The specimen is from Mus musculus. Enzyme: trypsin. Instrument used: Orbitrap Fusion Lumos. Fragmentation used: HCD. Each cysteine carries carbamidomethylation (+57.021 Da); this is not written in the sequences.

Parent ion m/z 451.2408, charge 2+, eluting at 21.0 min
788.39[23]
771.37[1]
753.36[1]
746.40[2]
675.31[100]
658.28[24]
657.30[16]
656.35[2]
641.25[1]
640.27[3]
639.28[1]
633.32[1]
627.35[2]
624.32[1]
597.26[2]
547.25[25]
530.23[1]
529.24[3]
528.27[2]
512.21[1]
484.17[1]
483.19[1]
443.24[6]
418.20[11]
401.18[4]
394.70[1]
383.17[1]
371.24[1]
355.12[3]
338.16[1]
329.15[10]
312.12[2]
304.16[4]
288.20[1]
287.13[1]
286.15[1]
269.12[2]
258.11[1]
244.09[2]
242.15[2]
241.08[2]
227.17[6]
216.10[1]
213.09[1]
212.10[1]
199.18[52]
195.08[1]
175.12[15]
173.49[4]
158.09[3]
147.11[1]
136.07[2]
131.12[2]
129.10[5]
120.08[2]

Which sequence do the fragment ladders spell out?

The precursor ion at m/z 451.2408 carries charge 2+, so its neutral mass is 900.467 Da.

Starting from water plus a proton (19.018), the y series reads from the C-terminus:
y1 175.12: +156.10 = R
y2 304.16: +129.04 = E
y3 418.20: +114.04 = N
y4 547.25: +129.05 = E
y5 675.31: +128.06 = Q
y6 788.39: +113.08 = L/I
From the last y ion to the whole peptide (MH+): 113.08 = L/I

This spectrum was matched to IIQENER, which has a computed mass of 900.466 Da. These steps cannot tell L from I.

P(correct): 99%
Peak assignments: 175.12 (y1), 304.16 (y2), 418.20 (y3), 547.25 (y4), 675.31 (y5), 338.16 (y5++), 788.39 (y6), 394.70 (y6++), 227.17 (b2), 158.09 (y1-NH3), 286.15 (y2-H2O), 287.13 (y2-NH3), 401.18 (y3-NH3), 529.24 (y4-H2O), 530.23 (y4-NH3), 657.30 (y5-H2O), 658.28 (y5-NH3), 329.15 (y5-H2O++), 771.37 (y6-NH3), 199.18 (a2), 216.10 (int(EN-CO)), 242.15 (int(IQ)), 244.09 (int(EN)), 258.11 (int(QE))
Probable co-eluting peptide: RLEEVTR (2+), giving 528.27 (b4), 627.35 (b5), 633.32 (y5), 746.40 (y6)